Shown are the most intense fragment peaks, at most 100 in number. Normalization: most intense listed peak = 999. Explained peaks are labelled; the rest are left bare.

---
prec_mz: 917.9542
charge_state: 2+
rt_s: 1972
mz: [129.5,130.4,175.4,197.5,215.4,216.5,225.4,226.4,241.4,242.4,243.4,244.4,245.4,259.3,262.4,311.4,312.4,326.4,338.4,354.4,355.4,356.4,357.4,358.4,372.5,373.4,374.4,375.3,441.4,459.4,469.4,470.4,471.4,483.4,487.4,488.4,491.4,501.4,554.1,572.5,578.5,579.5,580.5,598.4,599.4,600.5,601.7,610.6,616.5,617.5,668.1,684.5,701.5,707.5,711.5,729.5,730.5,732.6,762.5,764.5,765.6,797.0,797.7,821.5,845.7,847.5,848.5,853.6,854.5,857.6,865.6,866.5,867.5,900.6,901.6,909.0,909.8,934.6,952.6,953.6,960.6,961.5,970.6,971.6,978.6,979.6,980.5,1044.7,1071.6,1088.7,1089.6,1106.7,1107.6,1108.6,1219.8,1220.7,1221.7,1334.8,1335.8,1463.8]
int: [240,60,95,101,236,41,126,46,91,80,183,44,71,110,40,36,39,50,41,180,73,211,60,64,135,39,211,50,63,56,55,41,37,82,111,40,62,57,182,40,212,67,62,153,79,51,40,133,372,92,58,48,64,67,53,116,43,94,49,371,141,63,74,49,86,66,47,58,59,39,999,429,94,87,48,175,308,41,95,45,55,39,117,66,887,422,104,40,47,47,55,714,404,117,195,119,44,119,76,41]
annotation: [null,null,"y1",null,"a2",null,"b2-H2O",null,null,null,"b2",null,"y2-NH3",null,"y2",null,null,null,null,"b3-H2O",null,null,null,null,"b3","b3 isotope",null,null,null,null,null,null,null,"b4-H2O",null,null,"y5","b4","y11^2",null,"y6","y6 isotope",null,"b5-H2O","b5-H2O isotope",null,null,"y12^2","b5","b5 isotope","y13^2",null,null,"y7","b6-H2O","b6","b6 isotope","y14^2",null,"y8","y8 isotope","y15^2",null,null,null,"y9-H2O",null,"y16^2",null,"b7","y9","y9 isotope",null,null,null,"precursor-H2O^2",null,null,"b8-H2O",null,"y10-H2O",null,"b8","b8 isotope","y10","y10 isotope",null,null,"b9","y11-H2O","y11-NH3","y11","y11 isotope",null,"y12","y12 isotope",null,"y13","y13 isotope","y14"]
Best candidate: ELEEDIKITGESGTASR
Certainty: 0.99
Competing matches: none
Chemical formula: C75H127N21O32 | Theoretical neutral mass: 1833.8956 Da | Precursor error: -1.0 ppm | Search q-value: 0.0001 | Protein: F-actin-capping protein subunit alpha (A0A913WUY5) | Position in protein: 256-272 | Neutral mass: 1833.894 Da

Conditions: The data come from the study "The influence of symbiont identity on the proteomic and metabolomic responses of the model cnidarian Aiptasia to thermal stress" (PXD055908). Source species: Exaiptasia diaphana. Sample details: material: host tissue fraction (symbionts removed). Proteins were proteolysed with trypsin. Fragmentation was carried out by HCD, with Orbitrap Fusion Lumos as the instrument. Fragment masses are of low resolution, good to about 0.5 m/z.